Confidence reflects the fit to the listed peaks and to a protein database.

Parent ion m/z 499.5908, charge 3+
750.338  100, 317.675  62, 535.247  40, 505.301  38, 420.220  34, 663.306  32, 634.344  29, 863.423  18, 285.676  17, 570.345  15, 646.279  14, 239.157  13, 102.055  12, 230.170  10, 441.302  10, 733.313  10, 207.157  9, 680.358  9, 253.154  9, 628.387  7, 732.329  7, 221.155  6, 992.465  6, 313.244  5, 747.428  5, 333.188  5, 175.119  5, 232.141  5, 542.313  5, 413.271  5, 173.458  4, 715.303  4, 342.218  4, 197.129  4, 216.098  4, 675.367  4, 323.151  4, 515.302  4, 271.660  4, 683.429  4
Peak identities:
y1 175.119
y2 232.141
y3 333.188
y4 420.220
y5 535.247
y6 663.306
y7 750.338
y8 863.423
y9 992.465
y10^2+ 675.367
b2 505.301
b2^2+ 253.154
b3 634.344
b3^2+ 317.675
b4 747.428
y6-NH3 646.279
y6-H2O^2+ 323.151
y7-H2O 732.329
y7-NH3 733.313
b2-CH4SO 441.302
b3-CH4SO 570.345
b4-CH4SO 683.429
internal-SQ 216.098
E immonium 102.055
intact tag 230.170
Candidate: M(ox)K(tmt)ELSQDSTGR, almost certain
Formula: C57[13C]4H106N17[15N]O23S; Calculated monoisotopic mass: 1495.7503 Da; Precursor error: +0.1 ppm; Explained intensity: 83%; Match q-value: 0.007; From protein: Spermine synthase (SMS, P52788); Residues: 97-107; Observed mass: 1495.751 Da

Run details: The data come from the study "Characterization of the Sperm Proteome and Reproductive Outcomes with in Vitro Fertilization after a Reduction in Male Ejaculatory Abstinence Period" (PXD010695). The analysed material came from Homo sapiens. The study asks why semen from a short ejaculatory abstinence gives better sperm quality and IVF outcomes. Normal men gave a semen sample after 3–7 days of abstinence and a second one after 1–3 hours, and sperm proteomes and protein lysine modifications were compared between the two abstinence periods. Experimental condition: material: sperm from semen; clinical group: normal. The digesting enzyme was trypsin. Setup: Orbitrap Fusion, HCD.